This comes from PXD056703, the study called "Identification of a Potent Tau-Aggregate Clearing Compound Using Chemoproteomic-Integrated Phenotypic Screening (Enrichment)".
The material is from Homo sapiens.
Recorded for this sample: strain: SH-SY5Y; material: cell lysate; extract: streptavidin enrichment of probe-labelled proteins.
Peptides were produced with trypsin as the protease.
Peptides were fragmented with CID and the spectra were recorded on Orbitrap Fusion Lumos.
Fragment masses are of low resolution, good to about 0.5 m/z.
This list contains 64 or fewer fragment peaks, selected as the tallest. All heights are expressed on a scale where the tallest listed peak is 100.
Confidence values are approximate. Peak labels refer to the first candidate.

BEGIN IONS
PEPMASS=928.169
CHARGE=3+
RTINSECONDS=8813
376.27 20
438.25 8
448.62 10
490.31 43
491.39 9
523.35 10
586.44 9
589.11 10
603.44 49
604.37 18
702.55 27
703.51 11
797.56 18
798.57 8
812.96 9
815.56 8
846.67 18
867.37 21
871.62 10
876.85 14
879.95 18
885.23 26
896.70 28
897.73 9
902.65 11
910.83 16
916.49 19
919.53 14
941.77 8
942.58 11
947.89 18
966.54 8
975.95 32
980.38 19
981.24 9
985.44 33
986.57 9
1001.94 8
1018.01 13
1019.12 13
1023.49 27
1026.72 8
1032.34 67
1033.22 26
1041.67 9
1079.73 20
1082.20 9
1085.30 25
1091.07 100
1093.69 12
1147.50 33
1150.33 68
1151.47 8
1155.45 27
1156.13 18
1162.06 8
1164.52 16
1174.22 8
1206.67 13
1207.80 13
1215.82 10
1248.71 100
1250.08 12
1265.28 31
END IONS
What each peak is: 376.27 y1 +K(+229.16); 490.31 y2 +N; 603.44 y3 +L; 702.55 y4 +V; 815.56 y5 +L; 902.65 y6 +S; 867.37 b8; 1093.69 b10 +II; 1206.67 b11 +L; 1147.50 b21(2+); 797.56 y5-18; 1032.34 b19-18(2+); 491.39 y2 isotope; 604.37 y3 isotope; 703.51 y4 isotope
Rank 1: EPQTPTNVIILSEAEEESLVLNK(+229.16)
Match confidence: firm, 99%
Formula: C119[13C]4H205N28[15N]O43 | Matched intensity: 27% | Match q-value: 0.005 | Source protein: Nuclear pore complex protein Nup88 (NUP88, Q99567) | Protein positions: 204-226